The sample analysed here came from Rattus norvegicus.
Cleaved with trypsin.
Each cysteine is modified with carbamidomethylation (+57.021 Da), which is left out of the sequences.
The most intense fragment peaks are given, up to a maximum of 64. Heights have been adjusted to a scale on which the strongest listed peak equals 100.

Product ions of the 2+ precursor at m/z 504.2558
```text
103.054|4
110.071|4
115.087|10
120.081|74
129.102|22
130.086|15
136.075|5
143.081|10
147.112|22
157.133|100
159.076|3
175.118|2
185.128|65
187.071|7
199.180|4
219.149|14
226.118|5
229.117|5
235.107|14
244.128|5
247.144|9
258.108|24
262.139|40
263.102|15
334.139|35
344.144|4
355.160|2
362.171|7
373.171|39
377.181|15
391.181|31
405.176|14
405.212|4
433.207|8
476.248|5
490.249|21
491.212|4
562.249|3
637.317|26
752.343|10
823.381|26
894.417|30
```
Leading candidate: IAADFVEDK
Match confidence: 99%
Modified residues: none; Molecular formula: C45H70N10O16; Calculated monoisotopic mass: 1006.4971 Da; Explained intensity: 93%; Cleavages seen: 8 of 8; Organism: Rattus norvegicus; Specificity: one end was not made by the enzyme; Order taken from the database: none
Peak annotations:
internal AA-CO 115.087
imm F 120.081
y(1)-H2O 129.102
y(1)-NH3 130.086
internal AA 143.081
y(1) 147.112
a(2) 157.133
internal AD-CO 159.076
b(2) 185.128
internal AD 187.071
internal FV-CO 219.149
internal VE 229.117
internal DF-CO 235.107
y(2)-H2O 244.128
internal FV 247.144
internal AAD 258.108
y(2) 262.139
internal DF 263.102
internal ADF 334.139
internal VED 344.144
internal DFV 362.171
y(3)-H2O 373.171
y(3) 391.181
internal AADF 405.176
internal ADFV 433.207
y(4) 490.249
internal DFVE 491.212
y(5) 637.317
y(6) 752.343
y(7) 823.381
y(8) 894.417